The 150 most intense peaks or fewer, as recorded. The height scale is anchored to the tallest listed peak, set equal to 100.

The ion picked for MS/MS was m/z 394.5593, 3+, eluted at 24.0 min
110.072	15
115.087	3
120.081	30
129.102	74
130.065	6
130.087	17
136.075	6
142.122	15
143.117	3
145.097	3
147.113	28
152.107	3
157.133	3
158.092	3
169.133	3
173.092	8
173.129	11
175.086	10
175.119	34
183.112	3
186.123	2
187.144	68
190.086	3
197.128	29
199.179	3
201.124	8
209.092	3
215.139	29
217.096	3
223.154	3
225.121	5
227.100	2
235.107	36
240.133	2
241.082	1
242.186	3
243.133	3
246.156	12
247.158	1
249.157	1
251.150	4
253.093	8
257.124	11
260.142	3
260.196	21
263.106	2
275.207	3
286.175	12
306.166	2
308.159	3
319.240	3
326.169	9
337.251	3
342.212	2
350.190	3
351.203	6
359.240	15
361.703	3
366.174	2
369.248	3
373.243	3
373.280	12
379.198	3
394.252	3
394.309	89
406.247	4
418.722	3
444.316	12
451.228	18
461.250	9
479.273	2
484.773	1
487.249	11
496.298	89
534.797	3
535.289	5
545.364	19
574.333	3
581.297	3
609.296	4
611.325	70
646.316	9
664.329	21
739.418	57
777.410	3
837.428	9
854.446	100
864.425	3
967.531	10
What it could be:
1. ITLDKDHLAR, 0.99
Calculated monoisotopic mass: 1180.6564 Da; Mass error: -0.3 ppm; Intensity explained: 49%; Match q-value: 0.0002; Species: Apis mellifera; Neutral mass: 1180.656 Da
Peak identities:
| m/z | ion |
|---|---|
| 110.07 | immonium H |
| 158.09 | y1-NH3 |
| 175.12 | y1 |
| 187.14 | a2 |
| 197.13 | b2-H2O |
| 215.14 | b2 |
| 223.15 | int. HL-CO |
| 246.16 | y2 |
| 247.16 | y2 iso1 |
| 251.15 | int. HL |
| 253.09 | int. DH |
| 286.18 | b5²⁺ |
| 306.17 | y5²⁺ |
| 342.21 | y3-NH3 |
| 359.24 | y3 |
| 361.70 | y6-NH3²⁺ |
| 366.17 | int. DHL |
| 418.72 | y7-H2O²⁺ |
| 479.27 | y4-NH3 |
| 496.30 | y4 |
| 534.80 | y9²⁺ |
| 611.33 | y5 |
| 739.42 | y6 |
| 837.43 | y7-NH3 |
| 854.45 | y7 |
| 967.53 | y8 |

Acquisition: The origin of the sample is Apis mellifera. Proteins were subjected to digestion with trypsin. Tandem mass spectra were obtained on Q Exactive.